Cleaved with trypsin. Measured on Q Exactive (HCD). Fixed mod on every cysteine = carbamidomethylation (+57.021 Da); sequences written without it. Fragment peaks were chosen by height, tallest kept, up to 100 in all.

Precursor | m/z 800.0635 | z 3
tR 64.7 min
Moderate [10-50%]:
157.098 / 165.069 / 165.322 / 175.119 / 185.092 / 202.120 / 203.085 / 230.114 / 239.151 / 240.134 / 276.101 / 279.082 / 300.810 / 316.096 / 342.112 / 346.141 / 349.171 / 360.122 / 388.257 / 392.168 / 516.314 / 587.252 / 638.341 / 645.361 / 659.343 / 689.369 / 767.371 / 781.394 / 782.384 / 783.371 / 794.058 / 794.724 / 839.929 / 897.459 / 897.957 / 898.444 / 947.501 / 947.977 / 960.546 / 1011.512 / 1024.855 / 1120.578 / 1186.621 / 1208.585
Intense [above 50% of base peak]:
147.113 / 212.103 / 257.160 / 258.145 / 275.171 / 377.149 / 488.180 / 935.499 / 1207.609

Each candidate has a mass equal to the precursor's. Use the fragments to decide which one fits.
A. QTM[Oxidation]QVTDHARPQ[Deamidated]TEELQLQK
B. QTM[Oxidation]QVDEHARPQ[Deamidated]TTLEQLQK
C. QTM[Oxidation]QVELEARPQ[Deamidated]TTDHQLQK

QTM[Oxidation]QVDEHARPQ[Deamidated]TTLEQLQK, option B.

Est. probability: 90%
Fragment assignments: 147.113 y1+; 377.149 b3+; 258.145 y2-NH3+; 488.180 b4-NH3+; 275.171 y2+; 212.103 b2-H2O+; 257.160 y2-H2O+; 897.957 y15++; 360.122 b3-NH3+; 388.257 y3+; 276.101 int M[Oxidation]Q; 947.501 y16++; 1186.621 y10+; 794.058 precursor-H2O+++; 516.314 y4+; 1011.512 y17++; 230.114 b2+; 587.252 b5-NH3+; 645.361 y5+; 960.546 y8+; 202.120 a2+